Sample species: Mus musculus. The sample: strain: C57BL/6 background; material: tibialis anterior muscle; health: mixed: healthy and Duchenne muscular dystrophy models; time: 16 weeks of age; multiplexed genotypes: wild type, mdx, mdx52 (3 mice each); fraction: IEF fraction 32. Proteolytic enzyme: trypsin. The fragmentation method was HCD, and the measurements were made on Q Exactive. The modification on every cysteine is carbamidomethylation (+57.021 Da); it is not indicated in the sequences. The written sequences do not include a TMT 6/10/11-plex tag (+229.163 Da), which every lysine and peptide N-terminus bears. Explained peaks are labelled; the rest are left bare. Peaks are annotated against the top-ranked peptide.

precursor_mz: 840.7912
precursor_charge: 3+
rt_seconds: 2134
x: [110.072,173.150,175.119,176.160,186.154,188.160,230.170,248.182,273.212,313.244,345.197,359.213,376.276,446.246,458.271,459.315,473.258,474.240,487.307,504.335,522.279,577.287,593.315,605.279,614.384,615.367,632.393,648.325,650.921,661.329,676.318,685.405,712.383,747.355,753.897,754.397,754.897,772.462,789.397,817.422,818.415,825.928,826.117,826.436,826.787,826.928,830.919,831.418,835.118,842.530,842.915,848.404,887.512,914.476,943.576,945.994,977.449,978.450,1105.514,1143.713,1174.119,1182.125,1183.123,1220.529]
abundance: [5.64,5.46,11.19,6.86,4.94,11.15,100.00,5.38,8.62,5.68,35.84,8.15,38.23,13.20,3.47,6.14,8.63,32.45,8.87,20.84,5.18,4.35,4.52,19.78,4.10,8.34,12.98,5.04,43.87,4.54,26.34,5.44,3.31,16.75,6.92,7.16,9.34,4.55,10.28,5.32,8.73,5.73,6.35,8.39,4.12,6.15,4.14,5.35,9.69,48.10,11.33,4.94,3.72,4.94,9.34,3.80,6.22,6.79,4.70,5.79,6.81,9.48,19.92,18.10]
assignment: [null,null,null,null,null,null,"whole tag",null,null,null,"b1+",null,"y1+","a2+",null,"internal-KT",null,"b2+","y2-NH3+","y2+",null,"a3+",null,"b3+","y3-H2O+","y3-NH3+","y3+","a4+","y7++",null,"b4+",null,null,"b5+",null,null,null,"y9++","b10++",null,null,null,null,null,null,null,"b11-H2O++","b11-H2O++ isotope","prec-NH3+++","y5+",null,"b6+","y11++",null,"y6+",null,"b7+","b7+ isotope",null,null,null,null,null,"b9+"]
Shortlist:
- DQ[+0.9840]MAATEQDKTPLQQK (0.99)
Calculated mass: 2519.3510 Da | Precursor mass error: +0.3 ppm | Intensity explained: 68% | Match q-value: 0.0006 | From protein: Sarcoplasmic/endoplasmic reticulum calcium ATPase 1 (Atp2a1, Q8R429) | Taxon: Mus musculus | Measured neutral mass: 2519.352 Da | Order taken from the database: Q8-D9, P12-L13